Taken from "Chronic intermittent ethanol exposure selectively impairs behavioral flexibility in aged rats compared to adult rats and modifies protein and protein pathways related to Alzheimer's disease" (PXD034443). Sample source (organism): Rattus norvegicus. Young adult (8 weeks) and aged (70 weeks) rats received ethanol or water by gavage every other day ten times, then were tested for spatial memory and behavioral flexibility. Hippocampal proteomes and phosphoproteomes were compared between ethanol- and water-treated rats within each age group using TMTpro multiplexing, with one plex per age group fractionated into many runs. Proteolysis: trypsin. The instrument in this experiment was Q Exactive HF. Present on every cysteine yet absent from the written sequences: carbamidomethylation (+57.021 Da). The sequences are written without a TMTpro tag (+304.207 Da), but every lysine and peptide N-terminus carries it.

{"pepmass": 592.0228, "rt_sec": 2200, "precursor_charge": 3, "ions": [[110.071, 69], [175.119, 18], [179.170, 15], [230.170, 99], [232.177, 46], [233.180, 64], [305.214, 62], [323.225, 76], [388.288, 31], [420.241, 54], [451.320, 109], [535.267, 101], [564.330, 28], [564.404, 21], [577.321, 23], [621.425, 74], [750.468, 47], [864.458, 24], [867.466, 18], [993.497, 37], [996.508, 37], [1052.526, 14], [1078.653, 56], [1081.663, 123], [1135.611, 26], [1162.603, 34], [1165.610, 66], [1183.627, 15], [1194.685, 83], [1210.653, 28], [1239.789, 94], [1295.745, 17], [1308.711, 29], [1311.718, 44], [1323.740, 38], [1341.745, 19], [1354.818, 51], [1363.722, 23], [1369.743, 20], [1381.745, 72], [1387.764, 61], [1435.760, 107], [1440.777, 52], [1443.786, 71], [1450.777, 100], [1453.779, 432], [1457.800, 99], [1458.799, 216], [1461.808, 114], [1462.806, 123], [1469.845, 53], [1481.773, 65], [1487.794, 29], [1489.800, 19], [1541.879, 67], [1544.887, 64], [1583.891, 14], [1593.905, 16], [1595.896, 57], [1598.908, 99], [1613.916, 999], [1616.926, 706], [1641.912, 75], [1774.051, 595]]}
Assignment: DDGKEGLK
Est. probability: 0.90
Close rivals: none
PTMs: only the fixed ones; Elemental formula: C59[13C]21H135N13[15N]6O24; Monoisotopic mass: 1773.0454 Da; Error: +0.7 ppm; Matched intensity: 21%; Cleavages seen: 6 of 7; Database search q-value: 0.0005; From protein: Actin-binding protein WASF1 (Wasf1, Q5BJU7); Protein positions: 142-149
Explained peaks:
- tag ion, 305.214
- b(1), 420.241
- y(1), 451.320
- b(2), 535.267
- y(2), 564.404
- b(5)^2+, 577.321
- y(3), 621.425
- y(4), 750.468
- b(6), 1210.653
- y(6), 1239.789
- a(7), 1295.745
- b(7), 1323.740
- y(7), 1354.818
- precursor, 1774.051